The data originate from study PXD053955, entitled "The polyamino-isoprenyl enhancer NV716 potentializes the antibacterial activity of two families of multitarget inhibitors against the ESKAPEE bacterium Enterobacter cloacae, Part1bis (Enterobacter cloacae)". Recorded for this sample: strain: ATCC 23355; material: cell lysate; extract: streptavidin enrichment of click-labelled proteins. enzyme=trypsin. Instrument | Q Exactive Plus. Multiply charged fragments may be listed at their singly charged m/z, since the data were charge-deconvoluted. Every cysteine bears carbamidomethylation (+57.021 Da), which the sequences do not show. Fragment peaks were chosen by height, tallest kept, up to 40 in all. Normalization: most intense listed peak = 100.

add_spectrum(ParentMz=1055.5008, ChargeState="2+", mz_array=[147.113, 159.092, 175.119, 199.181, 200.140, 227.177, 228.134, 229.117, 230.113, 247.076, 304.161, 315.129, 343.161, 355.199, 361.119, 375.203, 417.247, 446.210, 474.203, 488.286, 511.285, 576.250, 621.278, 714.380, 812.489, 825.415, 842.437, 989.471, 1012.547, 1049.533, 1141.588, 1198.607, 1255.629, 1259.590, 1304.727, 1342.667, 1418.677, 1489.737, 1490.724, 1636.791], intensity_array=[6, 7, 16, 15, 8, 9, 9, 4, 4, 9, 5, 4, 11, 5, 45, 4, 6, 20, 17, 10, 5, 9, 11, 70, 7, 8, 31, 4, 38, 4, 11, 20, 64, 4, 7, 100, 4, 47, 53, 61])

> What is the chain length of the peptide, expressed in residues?
It has 19 residues.

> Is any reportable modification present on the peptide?
No, none to report.

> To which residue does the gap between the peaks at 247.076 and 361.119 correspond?
That is a gap of 114.043, so it matches asparagine (N) (residue mass 114.043).

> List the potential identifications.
{"MDNLFFSGGEGIQPEALER": 0.99}

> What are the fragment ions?
175.119	y1
200.140	internal NL-CO
228.134	internal NL
247.076	b2
304.161	y2
343.161	internal DNL
361.119	b3
375.203	internal NLF
417.247	y3
446.210	a4
474.203	b4
488.286	y4
621.278	b5
714.380	y6
825.415	y7-NH3
842.437	y7
1012.547	y9
1141.588	y10
1198.607	y11
1255.629	y12
1342.667	y13
1489.737	y14
1636.791	y15

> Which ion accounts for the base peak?
At m/z 1342.667: y13, corresponding to the last 13 residues (SGGEGIQPEALER), charge 1+.